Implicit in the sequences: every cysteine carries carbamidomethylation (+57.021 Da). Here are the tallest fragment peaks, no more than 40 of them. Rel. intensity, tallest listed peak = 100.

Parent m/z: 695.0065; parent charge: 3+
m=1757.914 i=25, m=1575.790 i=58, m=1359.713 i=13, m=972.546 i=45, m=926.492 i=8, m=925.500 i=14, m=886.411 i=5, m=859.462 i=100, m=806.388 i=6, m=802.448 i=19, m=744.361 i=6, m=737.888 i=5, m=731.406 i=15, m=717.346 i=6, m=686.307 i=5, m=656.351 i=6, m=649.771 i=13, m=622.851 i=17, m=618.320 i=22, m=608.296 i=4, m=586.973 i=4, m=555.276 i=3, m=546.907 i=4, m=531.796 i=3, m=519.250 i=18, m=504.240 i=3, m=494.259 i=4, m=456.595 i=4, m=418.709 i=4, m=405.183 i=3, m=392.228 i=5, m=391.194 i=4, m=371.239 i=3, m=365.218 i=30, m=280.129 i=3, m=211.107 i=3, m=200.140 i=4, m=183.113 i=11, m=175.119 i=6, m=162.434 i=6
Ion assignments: 175.119: y1 +R | 391.194: y3 +SE | 519.250: y4 +Q | 618.320: y5 +V | 731.406: y6 +L | 802.448: y7 +A | 859.462: y8 +G | 972.546: y9 +L | 622.851: y12(2+) +GSK | 1359.713: y13 +D | 737.888: y14(2+) +D | 1575.790: y15 +T | 1757.914: y17-H3PO4 | 211.107: b2-NH3 | 200.140: a2
Leading candidate: QVS[+79.9663]LTDDGSKLGALVQSER
Probability: 80%
Also possible: QVSLT[+79.9663]DDGSKLGALVQSER (confidence 15%)
Too few site-determining ions to place the modification firmly.
Source protein: IQ motif and SEC7 domain-containing protein 1 isoform X1 (iqsec1b, A0A6P6QDF7)
Residues: 310-328

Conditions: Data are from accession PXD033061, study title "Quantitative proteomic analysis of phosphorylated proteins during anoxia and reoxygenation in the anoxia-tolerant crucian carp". Organism: Carassius carassius. The sample: material: brain; extract: phosphopeptides (TiO2 enrichment). The digesting enzyme was trypsin. Instrument | Q Exactive.